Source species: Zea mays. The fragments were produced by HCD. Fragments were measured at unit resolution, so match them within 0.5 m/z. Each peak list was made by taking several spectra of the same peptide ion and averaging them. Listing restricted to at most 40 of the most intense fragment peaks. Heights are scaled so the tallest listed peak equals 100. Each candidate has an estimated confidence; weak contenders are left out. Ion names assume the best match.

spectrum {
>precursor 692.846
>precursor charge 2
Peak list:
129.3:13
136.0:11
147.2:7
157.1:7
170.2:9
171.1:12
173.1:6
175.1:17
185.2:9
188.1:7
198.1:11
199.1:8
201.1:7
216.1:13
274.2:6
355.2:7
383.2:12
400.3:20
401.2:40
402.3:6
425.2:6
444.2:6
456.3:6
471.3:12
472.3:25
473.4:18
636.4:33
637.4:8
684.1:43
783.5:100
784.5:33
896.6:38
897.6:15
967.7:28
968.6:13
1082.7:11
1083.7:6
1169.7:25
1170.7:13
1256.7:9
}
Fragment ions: 136.0: Imm-Y; 157.1: y1-H2O+; 175.1: y1+; 188.1: a2+; 198.1: b2-H2O+; 216.1: b2+; 400.3: b4-H2O+; 401.2: b4-NH3+; 402.3: b4-NH3+ isotope; 456.3: y4-NH3+; 471.3: b5-H2O+; 472.3: b5-NH3+; 473.4: y4+; 636.4: y5+; 637.4: y5+ isotope; 684.1: precursor-H2O++; 783.5: y6+; 784.5: y6+ isotope; 896.6: y7+; 897.6: y7+ isotope; 967.7: y8+; 968.6: y8+ isotope; 1082.7: y9+; 1083.7: y9+ isotope; 1169.7: y10+; 1170.7: y10+ isotope; 1256.7: y11+
Best candidate: QSSDAIFYNLAR 99%
Modified residues: none
Calculated mass: 1383.6783 Da
Bond coverage: 9 of 11
Order not fixed by the main ion series: N9-A11